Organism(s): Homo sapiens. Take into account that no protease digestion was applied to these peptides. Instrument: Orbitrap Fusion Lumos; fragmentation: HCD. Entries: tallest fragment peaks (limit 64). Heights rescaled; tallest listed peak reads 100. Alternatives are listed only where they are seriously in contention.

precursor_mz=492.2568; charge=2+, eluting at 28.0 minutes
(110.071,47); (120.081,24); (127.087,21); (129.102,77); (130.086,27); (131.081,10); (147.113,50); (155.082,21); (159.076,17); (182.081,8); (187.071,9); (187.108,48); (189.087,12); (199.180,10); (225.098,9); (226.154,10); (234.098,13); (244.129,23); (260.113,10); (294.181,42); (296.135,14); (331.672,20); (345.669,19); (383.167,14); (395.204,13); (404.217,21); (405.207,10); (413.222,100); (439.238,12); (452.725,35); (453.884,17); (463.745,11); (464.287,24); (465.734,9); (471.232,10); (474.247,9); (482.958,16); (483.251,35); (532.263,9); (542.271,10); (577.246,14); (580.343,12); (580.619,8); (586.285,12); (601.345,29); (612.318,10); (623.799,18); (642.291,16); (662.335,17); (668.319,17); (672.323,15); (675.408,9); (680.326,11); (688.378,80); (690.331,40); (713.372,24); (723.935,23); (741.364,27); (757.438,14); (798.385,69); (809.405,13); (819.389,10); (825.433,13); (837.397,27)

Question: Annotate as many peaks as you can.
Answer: 413.22 = y7^2, 688.38 = y6, 129.10 = y1-H2O, 147.11 = y1, 110.07 = Imm-H, 294.18 = y2, 690.33 = b7, 483.25 = precursor-H2O^2, 601.35 = y5, 837.40 = b8, 130.09 = y1-NH3, 464.29 = y4, 120.08 = Imm-F, 404.22 = y7-H2O^2, 345.67 = b7^2, 662.34 = a7, 159.08 = b2, 672.32 = b7-H2O, 577.25 = b6, 296.14 = b3, 383.17 = b4, 825.43 = y7, 809.41 = a8, 395.20 = internal-SHGL, 463.75 = y8^2, 819.39 = b8-H2O, 131.08 = a2, 225.10 = internal-HS

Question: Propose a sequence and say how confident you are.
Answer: GTHSHGLFK (0.99)

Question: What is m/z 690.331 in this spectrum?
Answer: m/z 690.331 is due to b7, that is, the first 7 residues (GTHSHGL), charge 1+.

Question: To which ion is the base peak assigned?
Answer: Peak m/z 413.222 -> y7^2: the last 7 residues (HSHGLFK), charge 2+.

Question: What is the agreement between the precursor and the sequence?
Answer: By calculation the m/z is 492.2565, which means an error of +0.6 ppm.